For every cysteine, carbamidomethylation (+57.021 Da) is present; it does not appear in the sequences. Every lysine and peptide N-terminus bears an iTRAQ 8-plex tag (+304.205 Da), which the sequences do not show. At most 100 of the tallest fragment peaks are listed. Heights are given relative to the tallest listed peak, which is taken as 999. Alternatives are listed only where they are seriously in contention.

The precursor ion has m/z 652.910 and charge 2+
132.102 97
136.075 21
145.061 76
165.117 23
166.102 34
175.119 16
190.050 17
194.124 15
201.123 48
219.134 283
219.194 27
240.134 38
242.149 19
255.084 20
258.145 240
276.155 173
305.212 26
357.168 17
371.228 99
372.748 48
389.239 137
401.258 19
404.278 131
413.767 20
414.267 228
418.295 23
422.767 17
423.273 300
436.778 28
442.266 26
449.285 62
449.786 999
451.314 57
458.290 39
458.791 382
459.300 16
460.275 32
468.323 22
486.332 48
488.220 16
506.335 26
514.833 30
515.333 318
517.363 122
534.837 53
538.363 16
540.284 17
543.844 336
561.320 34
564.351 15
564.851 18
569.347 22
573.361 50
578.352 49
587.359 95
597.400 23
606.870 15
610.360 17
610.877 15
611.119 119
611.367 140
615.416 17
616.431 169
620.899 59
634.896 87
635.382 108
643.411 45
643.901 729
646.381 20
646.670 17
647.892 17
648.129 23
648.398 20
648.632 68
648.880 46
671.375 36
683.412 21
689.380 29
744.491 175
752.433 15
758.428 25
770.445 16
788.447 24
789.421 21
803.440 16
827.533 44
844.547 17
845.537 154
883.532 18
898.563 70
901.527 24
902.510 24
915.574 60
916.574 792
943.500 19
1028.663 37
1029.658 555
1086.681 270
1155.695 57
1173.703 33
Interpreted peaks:
  132.102 y1
  219.134 y2
  276.155 y3
  389.239 y4
  460.275 y5
  561.320 y6
  689.380 y7
  788.447 y8
  901.527 y9
  404.278 b1
  517.363 b2
  616.431 b3
  744.491 b4
  845.537 b5
  916.574 b6
  1029.658 b7
  1086.681 b8
  1173.703 b9
  201.123 y2-H2O
  258.145 y3-H2O
  371.228 y4-H2O
  442.266 y5-H2O
  671.375 y7-H2O
  770.445 y8-H2O
  883.532 y9-H2O
  827.533 b5-H2O
  898.563 b6-H2O
  1155.695 b9-H2O
  643.901 prec-H2O^2+
  145.061 int. GS
  242.149 int. ALG
  305.212 tag ion
Potential peptides:
  VLVQTALGSL (confidence 99%)
PTMs: only the fixed ones; Formula: C52[13C]7H105N14[15N]O17; Calculated mass: 1303.8018 Da; Share of listed intensity explained: 50%; Cleavages seen: 9 of 9; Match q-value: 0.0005; Protein: LrgB-like protein (PTTT1_LOCUS11163, A0A8J9X4F7); Position in protein: 515-524; Taxon: Phaeodactylum tricornutum; Precursor neutral mass: 1303.805 Da; Order taken from the database: none

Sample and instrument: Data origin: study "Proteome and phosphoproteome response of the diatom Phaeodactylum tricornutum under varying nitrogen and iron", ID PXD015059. Taxon: Phaeodactylum tricornutum. Experimental condition: material: cells. The proteins underwent trypsin digestion. Instrument: LTQ Orbitrap Velos.